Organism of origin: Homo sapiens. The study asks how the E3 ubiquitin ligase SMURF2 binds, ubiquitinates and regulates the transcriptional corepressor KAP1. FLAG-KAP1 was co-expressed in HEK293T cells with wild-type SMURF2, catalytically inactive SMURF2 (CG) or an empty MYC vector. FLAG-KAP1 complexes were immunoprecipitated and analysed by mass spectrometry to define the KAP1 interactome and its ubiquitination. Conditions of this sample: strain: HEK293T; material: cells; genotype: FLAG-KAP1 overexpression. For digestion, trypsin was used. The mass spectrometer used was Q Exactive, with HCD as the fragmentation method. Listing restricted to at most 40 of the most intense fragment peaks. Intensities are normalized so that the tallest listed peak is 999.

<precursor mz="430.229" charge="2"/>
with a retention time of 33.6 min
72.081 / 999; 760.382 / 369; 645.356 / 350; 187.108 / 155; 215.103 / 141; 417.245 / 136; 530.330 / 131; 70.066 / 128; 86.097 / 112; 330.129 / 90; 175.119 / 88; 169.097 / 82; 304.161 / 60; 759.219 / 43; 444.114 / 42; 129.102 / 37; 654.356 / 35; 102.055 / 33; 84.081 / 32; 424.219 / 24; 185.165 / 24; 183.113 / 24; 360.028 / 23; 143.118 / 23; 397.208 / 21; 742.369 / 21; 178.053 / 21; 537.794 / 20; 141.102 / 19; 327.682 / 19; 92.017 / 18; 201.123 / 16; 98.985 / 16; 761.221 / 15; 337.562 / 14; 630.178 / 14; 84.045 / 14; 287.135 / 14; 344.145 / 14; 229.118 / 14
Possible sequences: {"VDDLIER": "99%"}
Mods: none
Calculated monoisotopic mass: 858.4447 Da
Matched intensity: 80%
Backbone bonds with an ion: 6 of 6
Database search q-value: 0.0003
Precursor neutral mass: 858.443 Da
Peak identities:
72.081 / 999 immonium V; 760.382 / 369 y6+; 645.356 / 350 y5+; 187.108 / 155 a2+; 215.103 / 141 b2+; 417.245 / 136 y3+; 530.330 / 131 y4+; 70.066 / 128 none; 86.097 / 112 immonium L/I; 330.129 / 90 b3+; 175.119 / 88 y1+; 169.097 / 82 none; 304.161 / 60 y2+; 759.219 / 43 none; 444.114 / 42 none; 129.102 / 37 none; 654.356 / 35 none; 102.055 / 33 immonium E; 84.081 / 32 none; 424.219 / 24 none; 185.165 / 24 none; 183.113 / 24 none; 360.028 / 23 none; 143.118 / 23 none; 397.208 / 21 none; 742.369 / 21 y6-H2O+; 178.053 / 21 none; 537.794 / 20 none; 141.102 / 19 none; 327.682 / 19 none; 92.017 / 18 none; 201.123 / 16 DL-CO internal; 98.985 / 16 none; 761.221 / 15 none; 337.562 / 14 none; 630.178 / 14 none; 84.045 / 14 immonium E-H2O; 287.135 / 14 y2-NH3+; 344.145 / 14 DDL internal; 229.118 / 14 DL internal